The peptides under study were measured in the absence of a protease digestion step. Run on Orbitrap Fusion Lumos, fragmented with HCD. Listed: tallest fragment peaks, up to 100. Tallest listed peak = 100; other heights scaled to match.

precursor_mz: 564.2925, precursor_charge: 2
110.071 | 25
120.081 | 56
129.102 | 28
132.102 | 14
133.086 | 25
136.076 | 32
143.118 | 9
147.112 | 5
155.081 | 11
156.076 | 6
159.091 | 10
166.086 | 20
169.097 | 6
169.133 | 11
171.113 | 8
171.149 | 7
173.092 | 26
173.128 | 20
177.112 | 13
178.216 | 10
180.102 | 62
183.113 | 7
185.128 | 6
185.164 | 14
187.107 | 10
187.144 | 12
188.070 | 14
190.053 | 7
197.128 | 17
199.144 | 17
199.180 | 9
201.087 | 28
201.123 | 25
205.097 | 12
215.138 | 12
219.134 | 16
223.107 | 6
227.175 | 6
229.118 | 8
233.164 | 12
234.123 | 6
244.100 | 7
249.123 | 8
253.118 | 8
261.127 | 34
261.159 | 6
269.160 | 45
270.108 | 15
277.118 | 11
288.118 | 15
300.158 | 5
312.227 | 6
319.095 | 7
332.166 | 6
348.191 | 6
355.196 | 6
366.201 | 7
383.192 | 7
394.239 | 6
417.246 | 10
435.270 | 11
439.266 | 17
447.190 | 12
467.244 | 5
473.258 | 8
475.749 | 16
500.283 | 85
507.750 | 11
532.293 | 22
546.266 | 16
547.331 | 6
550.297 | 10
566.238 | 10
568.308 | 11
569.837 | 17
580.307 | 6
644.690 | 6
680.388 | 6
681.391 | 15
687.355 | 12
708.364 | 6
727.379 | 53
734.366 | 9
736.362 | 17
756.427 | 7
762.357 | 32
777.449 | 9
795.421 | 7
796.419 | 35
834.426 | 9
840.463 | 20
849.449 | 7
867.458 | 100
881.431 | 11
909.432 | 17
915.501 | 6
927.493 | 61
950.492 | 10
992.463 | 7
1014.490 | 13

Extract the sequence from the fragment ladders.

A neutral mass of 1126.570 Da follows from the precursor at m/z 564.2925 with charge 2+.

y ladder from the C-terminus, baseline water + proton = 19.018:
y1 132.102: +113.084 = L/I
y2 269.160: +137.058 = H
y4 439.266: +170.106 = a gap, perhaps A + V, or G + L/I
y5 568.308: +129.042 = E
y6 681.391: +113.083 = L/I
y7 796.419: +115.028 = D
y8 867.458: +71.039 = A
y9 1014.490: +147.032 = M(+15.99)
From the final y ion to the full peptide (MH+): 113.09 = L/I

Take a proton (1.007) as the start and read the b series from the N-terminus:
b2 261.127: +260.120 = a gap, perhaps L/I + M(+15.99), or P + Y
b3 332.166: +71.039 = A
b4 447.190: +115.024 = D

That gives LM(+15.99)ADLE[170.106 Da]HL; these steps do not settle the rest. Any L could be I.

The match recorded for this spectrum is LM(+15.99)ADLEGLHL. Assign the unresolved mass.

170.106 Da is GL, whose residues add up to 170.106.
Total: 1126.569 Da calculated, 1126.570 Da from the precursor.

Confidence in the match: 0.99
Ions assigned: 110.071 (imm. H); 132.102 (y1); 197.128 (b2-CH4SO); 261.127 (b2); 269.160 (y2); 300.158 (internal ADL); 332.166 (b3); 383.192 (b4-CH4SO); 439.266 (y4); 447.190 (b4); 475.749 (y9-CH4SO^2+); 507.750 (y9^2+); 532.293 (precursor-CH4SO^2+); 550.297 (y5-H2O); 568.308 (y5); 681.391 (y6); 795.421 (b8-CH4SO); 796.419 (y7); 849.449 (y8-H2O); 867.458 (y8); 950.492 (y9-CH4SO); 1014.490 (y9)